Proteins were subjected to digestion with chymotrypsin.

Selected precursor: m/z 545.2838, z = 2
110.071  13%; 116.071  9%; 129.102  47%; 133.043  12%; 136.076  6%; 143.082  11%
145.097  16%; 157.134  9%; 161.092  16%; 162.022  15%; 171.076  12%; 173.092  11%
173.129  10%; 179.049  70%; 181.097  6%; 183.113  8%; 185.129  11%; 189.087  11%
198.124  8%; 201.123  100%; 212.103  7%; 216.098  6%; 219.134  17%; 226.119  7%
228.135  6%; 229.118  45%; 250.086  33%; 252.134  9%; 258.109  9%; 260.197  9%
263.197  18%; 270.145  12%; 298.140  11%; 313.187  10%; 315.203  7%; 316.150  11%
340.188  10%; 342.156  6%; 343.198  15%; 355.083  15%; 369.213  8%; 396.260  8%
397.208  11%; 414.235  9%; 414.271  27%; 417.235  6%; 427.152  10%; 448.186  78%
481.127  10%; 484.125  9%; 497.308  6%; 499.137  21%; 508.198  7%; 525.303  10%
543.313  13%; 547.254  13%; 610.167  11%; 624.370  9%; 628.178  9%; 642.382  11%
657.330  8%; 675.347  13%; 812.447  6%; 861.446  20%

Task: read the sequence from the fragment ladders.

For the precursor at m/z 545.2838 in charge state 2+, the neutral mass is 1088.553 Da.

The y-ion series, read from the C-terminus, with a start of 19.018 (water plus a proton):
y1 179.049: +160.031 = C(+57.02)
y2 250.086: +71.037 = A
y4 448.186: +198.100 = possibly P + T (order not shown)
y5 547.254: +99.068 = V
y6 675.347: +128.093 = K
y? 861.446: +186.099 = possibly W, or S + V (order not shown)
Intact peptide (MH+) less the final y ion: 228.11 = possibly D + L/I, or E + V (order not shown)

b fragments, read from the N-terminus, starting with one proton (1.007):
b2 229.118: +228.111 = possibly D + L/I, or E + V, or M + P (order not shown)
b3 316.150: +87.032 = S
b5 543.313: +227.163 = possibly K + V (order not shown)
b6 642.382: +99.069 = V

From b 316.150, y 675.347 and the neutral mass: 99.07 = V

Putting the steps together: {228.111}SVKV{198.100}AC(+57.02). This is not a full sequence.

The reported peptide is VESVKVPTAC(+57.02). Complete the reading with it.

The gap of 228.111 is VE, calculated 228.111.
The gap of 198.100 is PT, calculated 198.100.
Total: 1088.554 Da calculated, 1088.553 Da from the precursor.

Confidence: high, 99%
Fragment assignments: a2 201.123, y4 448.186, y1 179.049, b2 229.118, y2 250.086, internal-SVKV 414.271, y8 861.446, internal-TA-CO 145.097, b5 543.313, y5 547.254, y6 675.347, imm. C(cam) 133.043, internal-PTA 270.145, b3-H2O 298.140, b3 316.150, internal-TA 173.092, b4-H2O 397.208, b6 642.382, b5-H2O 525.303, b6-H2O 624.370, internal-PTA-H2O 252.134, internal-VPTA 369.213, internal-SVK 315.203